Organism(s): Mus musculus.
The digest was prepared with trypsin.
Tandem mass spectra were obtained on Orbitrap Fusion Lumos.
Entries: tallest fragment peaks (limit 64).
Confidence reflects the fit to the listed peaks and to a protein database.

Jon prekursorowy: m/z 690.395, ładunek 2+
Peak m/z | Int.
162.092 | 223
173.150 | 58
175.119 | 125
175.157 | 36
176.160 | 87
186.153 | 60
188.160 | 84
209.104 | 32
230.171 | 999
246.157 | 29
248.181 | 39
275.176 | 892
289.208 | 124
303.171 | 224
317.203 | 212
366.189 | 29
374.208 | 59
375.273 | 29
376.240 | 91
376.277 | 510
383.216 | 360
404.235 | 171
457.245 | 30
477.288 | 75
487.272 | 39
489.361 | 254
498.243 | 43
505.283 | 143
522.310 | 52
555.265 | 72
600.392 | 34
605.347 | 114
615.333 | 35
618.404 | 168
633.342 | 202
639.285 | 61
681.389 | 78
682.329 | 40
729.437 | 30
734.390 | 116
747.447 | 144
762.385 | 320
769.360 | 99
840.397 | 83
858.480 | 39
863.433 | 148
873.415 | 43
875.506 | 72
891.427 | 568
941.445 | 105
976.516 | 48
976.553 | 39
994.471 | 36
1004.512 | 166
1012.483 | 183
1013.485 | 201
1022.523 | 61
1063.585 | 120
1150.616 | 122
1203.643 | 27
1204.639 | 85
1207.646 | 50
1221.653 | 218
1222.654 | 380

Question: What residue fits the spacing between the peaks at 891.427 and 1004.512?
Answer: Taking the difference yields 113.085, in agreement with leucine or isoleucine (L/I), residue mass 113.084.

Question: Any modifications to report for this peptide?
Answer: Yes. What should be reported: a TMT 6/10/11-plex tag on the N-terminus and a TMT 6/10/11-plex tag on K8.

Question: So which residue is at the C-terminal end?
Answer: K = lysine.

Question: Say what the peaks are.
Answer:
376.277: y1
489.361: y2
618.404: y3
747.447: y4
875.506: y5
976.553: y6
1063.585: y7
317.203: b1
404.235: b2
505.283: b3
633.342: b4
762.385: b5
891.427: b6
1004.512: b7
600.392: y3-H2O
729.437: y4-H2O
858.480: y5-NH3
487.272: b3-H2O
615.333: b4-H2O
873.415: b6-H2O
289.208: a1
376.240: a2
477.288: a3
605.347: a4
734.390: a5
863.433: a6
976.516: a7
681.389: precursor-H2O 2+
230.171: tag ion

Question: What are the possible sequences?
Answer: (tmt)-SSTQEEIK(tmt) (99%)

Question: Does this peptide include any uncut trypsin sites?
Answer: Missed sites: 0.

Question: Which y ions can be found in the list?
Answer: y1, y2, y3, y4, y5, y6 and y7.

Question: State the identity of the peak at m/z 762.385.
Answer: m/z 762.385 is b5: the first 5 residues (SSTQE), charge 1+.